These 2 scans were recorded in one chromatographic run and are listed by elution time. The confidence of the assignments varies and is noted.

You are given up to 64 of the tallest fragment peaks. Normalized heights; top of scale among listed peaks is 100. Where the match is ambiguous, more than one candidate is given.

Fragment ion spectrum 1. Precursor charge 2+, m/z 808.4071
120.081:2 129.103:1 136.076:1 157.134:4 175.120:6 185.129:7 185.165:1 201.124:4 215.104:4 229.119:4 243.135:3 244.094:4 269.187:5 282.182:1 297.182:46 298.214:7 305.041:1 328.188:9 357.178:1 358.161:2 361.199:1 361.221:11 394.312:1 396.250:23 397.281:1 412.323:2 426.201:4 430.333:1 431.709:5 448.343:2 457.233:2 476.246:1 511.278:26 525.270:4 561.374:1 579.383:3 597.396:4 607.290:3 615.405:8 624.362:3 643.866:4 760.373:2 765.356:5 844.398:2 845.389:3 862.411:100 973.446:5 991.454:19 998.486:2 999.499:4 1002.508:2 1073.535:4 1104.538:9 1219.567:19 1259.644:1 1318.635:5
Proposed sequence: [Acetyl]-AALVDLEPGTMDSVR 99%
PTMs: acetylation on the N-terminus; Calculated monoisotopic mass: 1614.7923 Da; Precursor mass error: +4.5 ppm; Cleavages seen: 10 of 14; Protein: Tubulin beta-6 chain (TUBB6, Q9BUF5)
Matched peaks: internal-AL-CO 157.134 | y1 175.120 | internal-AL 185.129 | internal-DL-CO 201.124 | internal-VD 215.104 | internal-DL 229.119 | internal-LE 243.135 | internal-LVD 328.188 | internal-DLE 358.161 | y3 361.221 | y8(2+) 431.709 | internal-VDLE 457.233 | y4 476.246 | y5 607.290 | y7 765.356 | y8-H2O 844.398 | y8-NH3 845.389 | y8 862.411 | y9-H2O 973.446 | y9 991.454 | y10 1104.538 | y11 1219.567 | y12 1318.635

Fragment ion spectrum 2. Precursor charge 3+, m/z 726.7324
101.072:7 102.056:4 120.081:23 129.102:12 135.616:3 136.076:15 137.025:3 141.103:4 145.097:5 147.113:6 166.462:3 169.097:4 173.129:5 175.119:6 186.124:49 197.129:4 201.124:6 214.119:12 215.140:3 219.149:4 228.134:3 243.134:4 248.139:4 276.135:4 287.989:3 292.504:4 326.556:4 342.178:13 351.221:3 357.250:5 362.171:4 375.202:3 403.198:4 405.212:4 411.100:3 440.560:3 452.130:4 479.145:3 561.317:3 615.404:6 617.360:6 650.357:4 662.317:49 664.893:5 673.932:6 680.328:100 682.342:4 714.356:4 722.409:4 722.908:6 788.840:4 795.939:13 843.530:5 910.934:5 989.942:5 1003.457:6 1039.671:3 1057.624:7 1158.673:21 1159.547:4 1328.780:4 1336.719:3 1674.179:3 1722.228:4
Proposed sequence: NVQFVFDAVTDVIIKN[Deamidated]NLK 65%; else NVQFVFDAVTDVIIKNN[Deamidated]LK 35%
The fragments leave the site open.
Matched peaks, assuming the first: imm(Q) 101.072 | imm(F) 120.081 | y1-H2O 129.102 | y1 147.113 | a2 186.124 | b2 214.119 | b3 342.178 | internal-VFD 362.171 | internal-VQF 375.202 | y5 617.360 | y12(2+) 664.893 | y13(2+) 722.409 | y13(2+) 13C 722.908 | y14(2+) 795.939 | y7 843.530 | y9 1057.624 | y10 1158.673 | y12 1328.780

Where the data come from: Origin (species): Homo sapiens. The study tests whether extracting human tissue proteins with Triton X-100/TBS buffer, enriching low-abundance proteins with ProteoMiner and fractionating peptides helps find 'missing proteins' not yet confirmed by mass spectrometry. Bladder, colon, kidney and liver tissues were each analysed as many peptide fractions. Candidates were then checked by PRM. Recorded for this sample: material: kidney tissue; method: LC-MS/MS, Q Exactive HF. The peptides result from digestion with trypsin. Spectra were acquired by HCD fragmentation.